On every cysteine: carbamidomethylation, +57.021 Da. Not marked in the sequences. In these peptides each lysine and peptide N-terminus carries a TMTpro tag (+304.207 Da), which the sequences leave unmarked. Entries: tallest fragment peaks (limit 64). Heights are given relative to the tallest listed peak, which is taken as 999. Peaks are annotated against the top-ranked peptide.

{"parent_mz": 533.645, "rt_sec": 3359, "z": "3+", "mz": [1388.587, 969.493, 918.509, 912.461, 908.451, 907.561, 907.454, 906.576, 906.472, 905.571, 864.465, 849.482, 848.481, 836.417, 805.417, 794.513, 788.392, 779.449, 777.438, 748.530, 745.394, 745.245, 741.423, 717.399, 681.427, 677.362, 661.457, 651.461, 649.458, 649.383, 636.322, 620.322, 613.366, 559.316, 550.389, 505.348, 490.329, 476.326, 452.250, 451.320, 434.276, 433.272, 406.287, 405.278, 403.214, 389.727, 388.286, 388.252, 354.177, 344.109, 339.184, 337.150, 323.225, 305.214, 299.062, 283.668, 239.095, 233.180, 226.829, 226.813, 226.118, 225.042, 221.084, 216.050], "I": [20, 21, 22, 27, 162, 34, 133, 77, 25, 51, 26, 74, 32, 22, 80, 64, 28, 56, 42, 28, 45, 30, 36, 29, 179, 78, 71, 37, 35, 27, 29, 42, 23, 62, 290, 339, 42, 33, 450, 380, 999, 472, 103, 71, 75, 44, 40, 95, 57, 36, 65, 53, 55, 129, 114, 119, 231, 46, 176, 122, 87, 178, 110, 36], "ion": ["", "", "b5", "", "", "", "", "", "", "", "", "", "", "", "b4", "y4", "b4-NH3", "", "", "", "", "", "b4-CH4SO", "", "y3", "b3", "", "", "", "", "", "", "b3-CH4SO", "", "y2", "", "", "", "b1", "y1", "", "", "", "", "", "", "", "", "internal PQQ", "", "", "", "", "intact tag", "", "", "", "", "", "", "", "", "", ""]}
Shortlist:
- M[+15.9949]PQQIMVK - 99%
Elemental formula: C58[13C]14H125N13[15N]4O18S2; Calculated mass: 1597.9181 Da; Protein match: LysR family transcriptional regulator (B9G79_13235, A0A1Z3NAF6); Location: 182-189; Species: Bdellovibrio bacteriovorus; Measured neutral mass: 1597.913 Da; Order not shown by the fragments: P2-Q3

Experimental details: The biological material was derived from Bdellovibrio bacteriovorus HD100. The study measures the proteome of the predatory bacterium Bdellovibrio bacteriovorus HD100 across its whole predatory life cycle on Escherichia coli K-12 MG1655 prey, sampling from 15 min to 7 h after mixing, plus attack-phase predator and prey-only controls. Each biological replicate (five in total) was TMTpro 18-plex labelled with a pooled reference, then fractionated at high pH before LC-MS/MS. The sample: strain: HD100 and K-12 MG1655; material: cell pellet; genotype: wild type; medium: Ca/HEPES buffer. The peptides come from proteins digested with trypsin. Spectrometer: Orbitrap Fusion Lumos.